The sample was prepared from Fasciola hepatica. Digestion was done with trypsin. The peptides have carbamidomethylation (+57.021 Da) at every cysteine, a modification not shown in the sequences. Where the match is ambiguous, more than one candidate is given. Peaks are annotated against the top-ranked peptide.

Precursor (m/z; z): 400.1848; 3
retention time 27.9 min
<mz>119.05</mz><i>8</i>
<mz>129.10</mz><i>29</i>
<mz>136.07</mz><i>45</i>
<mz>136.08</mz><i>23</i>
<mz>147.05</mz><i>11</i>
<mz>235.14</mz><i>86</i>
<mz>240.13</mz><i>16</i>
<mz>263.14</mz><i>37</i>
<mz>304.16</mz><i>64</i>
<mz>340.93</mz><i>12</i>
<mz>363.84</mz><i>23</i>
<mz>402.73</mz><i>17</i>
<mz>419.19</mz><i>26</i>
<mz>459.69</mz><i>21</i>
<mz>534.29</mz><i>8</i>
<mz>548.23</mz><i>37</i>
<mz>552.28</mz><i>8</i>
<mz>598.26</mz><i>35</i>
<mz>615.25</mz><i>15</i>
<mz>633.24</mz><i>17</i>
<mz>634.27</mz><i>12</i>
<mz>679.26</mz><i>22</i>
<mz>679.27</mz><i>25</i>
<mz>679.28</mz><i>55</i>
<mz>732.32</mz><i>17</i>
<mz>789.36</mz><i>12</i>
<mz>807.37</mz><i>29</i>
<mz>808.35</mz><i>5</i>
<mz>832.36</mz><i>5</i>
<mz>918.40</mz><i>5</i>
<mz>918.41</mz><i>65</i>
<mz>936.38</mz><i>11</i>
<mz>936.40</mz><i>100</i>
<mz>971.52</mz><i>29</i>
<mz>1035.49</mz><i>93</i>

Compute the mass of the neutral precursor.
Neutral mass: 1197.533 Da; formula: (m/z − 1.00728) × 3.

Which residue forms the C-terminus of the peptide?
The residue is arginine (R).

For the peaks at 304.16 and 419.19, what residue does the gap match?
A difference of 115.03 is observed; it matches aspartate (D), residue mass 115.03.

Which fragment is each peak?
- imm Y, 136.07
- a2, 235.14
- b2, 263.14
- y2, 304.16
- y3, 419.19
- y4, 548.23
- y5, 679.27
- y6-H2O, 789.36
- y6, 807.37
- y7-H2O, 918.40
- y7, 936.40
- y8, 1035.49

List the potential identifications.
* YVEKMEDER (0.99)

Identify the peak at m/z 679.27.
The annotation at m/z 679.27 is y5, which stands for the last 5 residues (MEDER), charge 1+.

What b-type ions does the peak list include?
b2.

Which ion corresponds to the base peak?
Ion: y7. m/z: 936.40. Corresponds to the last 7 residues (EKMEDER), charge 1+.

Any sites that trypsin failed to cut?
Missed cleavage count: 1; located after K4.